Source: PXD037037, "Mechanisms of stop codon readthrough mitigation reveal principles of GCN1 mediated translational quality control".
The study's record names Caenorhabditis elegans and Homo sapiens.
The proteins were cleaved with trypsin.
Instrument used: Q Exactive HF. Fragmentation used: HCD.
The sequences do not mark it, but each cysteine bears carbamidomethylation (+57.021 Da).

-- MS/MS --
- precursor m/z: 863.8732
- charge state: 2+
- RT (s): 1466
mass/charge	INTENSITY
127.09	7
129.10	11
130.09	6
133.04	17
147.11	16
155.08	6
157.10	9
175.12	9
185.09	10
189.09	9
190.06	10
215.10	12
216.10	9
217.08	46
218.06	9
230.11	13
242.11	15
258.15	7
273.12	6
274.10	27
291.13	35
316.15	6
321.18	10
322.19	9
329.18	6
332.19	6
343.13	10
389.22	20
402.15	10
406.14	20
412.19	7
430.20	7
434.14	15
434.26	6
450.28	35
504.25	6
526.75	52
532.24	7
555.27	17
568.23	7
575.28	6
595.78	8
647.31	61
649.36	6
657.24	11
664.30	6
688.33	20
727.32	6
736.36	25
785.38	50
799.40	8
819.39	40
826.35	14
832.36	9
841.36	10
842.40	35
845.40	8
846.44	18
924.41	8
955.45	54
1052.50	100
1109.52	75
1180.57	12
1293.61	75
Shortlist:
1. SEGCP[Oxidation]AGPP[Oxidation]GPP[Oxidation]GEGGQK (0.90)
Chemical formula: C69H107N21O29S
Calculated mass: 1725.7264 Da
Precursor error: +3.1 ppm
Protein: Cuticle collagen 19 (col-19, P18835)
Location: 95-112
Taxon: Caenorhabditis elegans
Measured neutral mass: 1725.732 Da
Peak assignments:
1052.50	y11
1293.61	y14
1109.52	y12
647.31	y14^2
955.45	y10
526.75	y11^2
785.38	y8
217.08	b2
842.40	y9
274.10	b3
406.14	a4
389.22	y4
688.33	y7
133.04	imm. C(cam)
555.27	y12^2
147.11	y1
242.11	int(P[Oxidation]AG)
434.14	b4
1180.57	y13
657.24	b7-18
129.10	y1-18
185.09	int(P[Oxidation]A)
402.15	int(GCP[Oxidation]A)
190.06	int(GC-28)
218.06	int(GC)
189.09	a2
157.10	int(P[Oxidation]A-28)
127.09	int(GP-28)
258.15	y2-17
727.32	y15^2
130.09	y1-17
575.28	y6
155.08	int(GP)
332.19	y3